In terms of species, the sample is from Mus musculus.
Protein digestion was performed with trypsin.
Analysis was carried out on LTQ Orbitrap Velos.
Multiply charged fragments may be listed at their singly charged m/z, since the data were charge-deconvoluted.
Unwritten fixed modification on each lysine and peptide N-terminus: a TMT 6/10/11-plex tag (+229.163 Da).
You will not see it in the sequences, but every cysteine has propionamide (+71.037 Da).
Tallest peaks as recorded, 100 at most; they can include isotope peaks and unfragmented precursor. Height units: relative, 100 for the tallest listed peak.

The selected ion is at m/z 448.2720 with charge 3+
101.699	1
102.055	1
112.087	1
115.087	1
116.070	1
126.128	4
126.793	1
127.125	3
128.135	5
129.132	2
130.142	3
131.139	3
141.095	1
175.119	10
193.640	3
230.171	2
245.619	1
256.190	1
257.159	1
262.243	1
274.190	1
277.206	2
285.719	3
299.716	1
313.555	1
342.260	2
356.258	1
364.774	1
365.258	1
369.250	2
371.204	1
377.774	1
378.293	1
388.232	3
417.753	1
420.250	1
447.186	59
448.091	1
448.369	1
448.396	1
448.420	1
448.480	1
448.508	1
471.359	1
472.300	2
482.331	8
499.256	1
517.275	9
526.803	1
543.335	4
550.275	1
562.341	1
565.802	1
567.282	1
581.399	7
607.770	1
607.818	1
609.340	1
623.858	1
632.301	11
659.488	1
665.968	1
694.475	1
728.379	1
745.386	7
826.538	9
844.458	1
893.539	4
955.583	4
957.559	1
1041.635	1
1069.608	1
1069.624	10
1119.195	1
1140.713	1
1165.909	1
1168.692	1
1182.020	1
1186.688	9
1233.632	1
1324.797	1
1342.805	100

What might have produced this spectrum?
* RLVLDENVR 99%

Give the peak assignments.
y1: 175.12
y2: 274.19
y3: 388.23
y4: 517.28
y5: 632.30
y6: 745.39
y7: 844.46
b1++: 193.64
b3++: 299.72
b4++: 356.26
b5: 826.54
b6: 955.58
b7: 1069.62
b8: 1168.69
y2-NH3: 257.16
y3-NH3: 371.20
b2-NH3: 482.33
b3-NH3: 581.40
b7-NH3++: 526.80
a2: 471.36
a7: 1041.64
precursor: 1342.81
imm(E): 102.06
imm(R-NH3): 112.09
whole tag: 230.17
tag reporter: 126.13
tag reporter: 127.13
tag reporter: 128.14
tag reporter: 129.13
tag reporter: 130.14
tag reporter: 131.14

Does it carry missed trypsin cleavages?
The sequence shows 1: after R1.